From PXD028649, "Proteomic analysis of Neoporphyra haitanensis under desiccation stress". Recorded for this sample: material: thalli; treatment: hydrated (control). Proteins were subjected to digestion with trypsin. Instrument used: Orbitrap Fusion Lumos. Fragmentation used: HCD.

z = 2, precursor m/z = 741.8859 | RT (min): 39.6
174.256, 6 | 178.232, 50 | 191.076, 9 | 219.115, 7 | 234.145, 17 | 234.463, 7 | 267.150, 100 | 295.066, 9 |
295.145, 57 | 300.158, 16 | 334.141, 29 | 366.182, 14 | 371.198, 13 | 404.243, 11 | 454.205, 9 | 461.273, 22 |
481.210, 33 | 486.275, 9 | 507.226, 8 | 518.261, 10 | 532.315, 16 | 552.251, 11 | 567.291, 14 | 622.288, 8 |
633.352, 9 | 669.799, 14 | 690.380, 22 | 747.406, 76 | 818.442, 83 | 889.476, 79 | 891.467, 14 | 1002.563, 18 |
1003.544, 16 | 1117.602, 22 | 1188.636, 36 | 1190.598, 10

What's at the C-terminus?
K = lysine.

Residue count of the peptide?
16 residues.

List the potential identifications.
FFADLAAGGTAGGISK (high, 99%)

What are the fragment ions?
219.115 → internal FA
234.145 → y2
267.150 → a2
295.145 → b2
300.158 → internal ADL
334.141 → internal FAD
366.182 → b3
461.273 → y5
481.210 → b4
532.315 → y6
633.352 → y7
690.380 → y8
747.406 → y9
818.442 → y10
889.476 → y11
1002.563 → y12
1117.602 → y13
1188.636 → y14

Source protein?
Uncharacterized protein (I4F81_011311, A0ACC3CG33, Pyropia yezoensis), residues 75 to 90.

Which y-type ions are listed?
y2, y5, y6, y7, y8, y9, y10, y11, y12, y13 and y14.

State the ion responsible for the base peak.
Peak at m/z 267.150, assigned a2: the first 2 residues (FF), charge 1+, minus CO.

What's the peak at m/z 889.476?
Ion: y11. m/z: 889.476. Corresponds to the last 11 residues (AAGGTAGGISK), charge 1+.